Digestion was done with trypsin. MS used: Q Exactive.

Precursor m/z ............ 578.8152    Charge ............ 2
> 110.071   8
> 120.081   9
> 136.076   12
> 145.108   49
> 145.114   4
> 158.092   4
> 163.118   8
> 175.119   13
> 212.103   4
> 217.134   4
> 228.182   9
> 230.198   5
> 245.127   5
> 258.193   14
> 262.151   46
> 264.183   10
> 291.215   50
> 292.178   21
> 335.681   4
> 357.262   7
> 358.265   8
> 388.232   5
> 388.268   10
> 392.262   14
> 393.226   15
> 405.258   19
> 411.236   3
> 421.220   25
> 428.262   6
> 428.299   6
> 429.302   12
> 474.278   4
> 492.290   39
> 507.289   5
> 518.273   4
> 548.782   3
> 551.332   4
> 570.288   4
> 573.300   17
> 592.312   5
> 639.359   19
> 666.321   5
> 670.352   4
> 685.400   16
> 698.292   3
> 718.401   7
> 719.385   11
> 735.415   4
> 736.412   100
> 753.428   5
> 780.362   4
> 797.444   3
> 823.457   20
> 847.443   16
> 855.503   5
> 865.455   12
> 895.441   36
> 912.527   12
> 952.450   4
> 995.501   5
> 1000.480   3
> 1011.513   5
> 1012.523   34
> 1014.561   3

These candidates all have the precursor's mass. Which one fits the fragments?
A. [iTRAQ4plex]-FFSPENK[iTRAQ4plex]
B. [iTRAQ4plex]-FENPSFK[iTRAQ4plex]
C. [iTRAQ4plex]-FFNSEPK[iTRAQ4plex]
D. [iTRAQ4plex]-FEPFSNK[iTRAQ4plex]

D. Series b and y, matched ions: 4 for A, 5 for B, 4 for C and 9 for D.

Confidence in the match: 0.99
Peak labels: Imm-F at 120.081; intact tag at 145.108; PF-CO internal at 217.134; PF internal at 245.127; a1 at 264.183; y1 at 291.215; b1 at 292.178; y2-NH3 at 388.232; a2 at 393.226; y2 at 405.258; b2 at 421.220; y3-H2O at 474.278; y3 at 492.290; b3 at 518.273; y4 at 639.359; y5-H2O at 718.401; y5-NH3 at 719.385; y5 at 736.412; y6-H2O at 847.443; y6 at 865.455